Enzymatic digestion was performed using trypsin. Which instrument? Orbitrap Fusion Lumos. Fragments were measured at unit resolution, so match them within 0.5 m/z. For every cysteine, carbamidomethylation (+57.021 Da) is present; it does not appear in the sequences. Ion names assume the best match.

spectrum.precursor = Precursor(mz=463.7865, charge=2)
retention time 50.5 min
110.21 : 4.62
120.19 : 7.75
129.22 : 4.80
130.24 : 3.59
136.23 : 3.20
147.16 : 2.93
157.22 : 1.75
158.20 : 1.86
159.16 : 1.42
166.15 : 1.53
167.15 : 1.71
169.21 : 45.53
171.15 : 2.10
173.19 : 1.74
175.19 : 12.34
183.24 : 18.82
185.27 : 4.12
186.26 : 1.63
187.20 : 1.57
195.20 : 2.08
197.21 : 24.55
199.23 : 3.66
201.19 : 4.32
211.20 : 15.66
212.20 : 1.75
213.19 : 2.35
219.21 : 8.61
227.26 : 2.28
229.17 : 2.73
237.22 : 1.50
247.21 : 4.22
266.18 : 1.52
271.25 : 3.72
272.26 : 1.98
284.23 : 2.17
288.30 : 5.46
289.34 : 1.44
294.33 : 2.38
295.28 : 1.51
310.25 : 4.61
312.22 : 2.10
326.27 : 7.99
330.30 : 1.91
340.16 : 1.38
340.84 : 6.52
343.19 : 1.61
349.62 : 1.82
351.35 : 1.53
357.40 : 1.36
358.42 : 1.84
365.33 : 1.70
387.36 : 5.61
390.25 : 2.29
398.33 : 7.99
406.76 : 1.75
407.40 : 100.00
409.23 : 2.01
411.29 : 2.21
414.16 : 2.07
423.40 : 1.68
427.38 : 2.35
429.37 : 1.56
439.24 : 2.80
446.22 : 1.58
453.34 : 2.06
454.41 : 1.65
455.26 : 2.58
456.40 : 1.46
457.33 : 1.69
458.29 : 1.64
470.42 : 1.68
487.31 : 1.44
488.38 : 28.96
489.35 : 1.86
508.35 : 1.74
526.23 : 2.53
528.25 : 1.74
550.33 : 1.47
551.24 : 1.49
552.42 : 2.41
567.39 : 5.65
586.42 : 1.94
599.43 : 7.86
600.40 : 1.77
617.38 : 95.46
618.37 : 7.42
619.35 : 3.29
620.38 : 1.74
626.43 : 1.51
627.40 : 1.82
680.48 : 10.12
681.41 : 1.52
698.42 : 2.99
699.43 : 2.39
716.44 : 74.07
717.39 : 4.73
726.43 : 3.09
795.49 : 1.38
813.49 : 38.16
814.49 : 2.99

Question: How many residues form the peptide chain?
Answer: 8 residues long.

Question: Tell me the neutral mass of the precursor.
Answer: It is 925.558 Da, since (m/z − 1.00728) × 2 gives that value.

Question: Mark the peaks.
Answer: {"y7^2": 407.40, "y5": 617.38, "y6": 716.44, "y7": 813.49, "y4": 488.38, "a2": 183.24, "b2": 211.20, "y1": 175.19, "y5-H2O": 599.43, "y5 isotope": 618.37, "y3": 387.36, "y2": 288.30, "y6 isotope": 717.39, "b3": 310.25, "y2-NH3": 271.25, "y6-H2O": 698.42, "y7 isotope": 814.49, "b4": 439.24, "a4": 411.29, "y4 isotope": 489.35}

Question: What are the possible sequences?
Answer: LPVETVIR (0.99)

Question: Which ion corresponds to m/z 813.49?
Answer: The peak at m/z 813.49 is y7: the last 7 residues (PVETVIR), charge 1+.